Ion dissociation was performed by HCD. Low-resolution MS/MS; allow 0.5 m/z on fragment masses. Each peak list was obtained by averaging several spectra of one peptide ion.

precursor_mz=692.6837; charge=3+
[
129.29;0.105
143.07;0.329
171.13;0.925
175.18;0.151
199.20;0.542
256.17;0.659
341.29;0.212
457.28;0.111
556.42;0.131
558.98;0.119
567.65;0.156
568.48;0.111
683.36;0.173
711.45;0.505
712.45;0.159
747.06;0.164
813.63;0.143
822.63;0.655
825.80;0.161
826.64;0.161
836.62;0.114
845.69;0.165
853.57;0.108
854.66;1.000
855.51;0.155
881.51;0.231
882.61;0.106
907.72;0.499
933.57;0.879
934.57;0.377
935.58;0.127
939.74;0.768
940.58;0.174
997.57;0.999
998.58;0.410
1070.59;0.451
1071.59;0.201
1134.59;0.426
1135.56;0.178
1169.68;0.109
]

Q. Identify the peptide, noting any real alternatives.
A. VVGIGGTAGMVHPSTGYM[Oxidation]VAR
Certainty: very strong, 99%

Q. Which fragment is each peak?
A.
m/z 175.18: y1
m/z 813.63: y7
m/z 997.57: y9
m/z 1134.59: y10
m/z 567.65: y10 2+
m/z 747.06: y14 2+
m/z 825.80: y16 2+
m/z 854.66: y17 2+
m/z 939.74: y19 2+
m/z 199.20: b2
m/z 256.17: b3
m/z 558.98: y10-H2O 2+
m/z 845.69: y17-H2O 2+
m/z 171.13: a2
m/z 341.29: a4
m/z 556.42: a7
m/z 711.45: y13 2+ or b16 2+
m/z 998.58: y9 M+1
m/z 1135.56: y10 M+1

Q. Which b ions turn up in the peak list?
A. b2 and b3.

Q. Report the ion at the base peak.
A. Ion: y17 2+. m/z: 854.66. Corresponds to the last 17 residues (GGTAGMVHPSTGYMVAR), charge 2+.

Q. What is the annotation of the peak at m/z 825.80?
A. m/z 825.80: y16 2+, the last 16 residues (GTAGMVHPSTGYMVAR), charge 2+.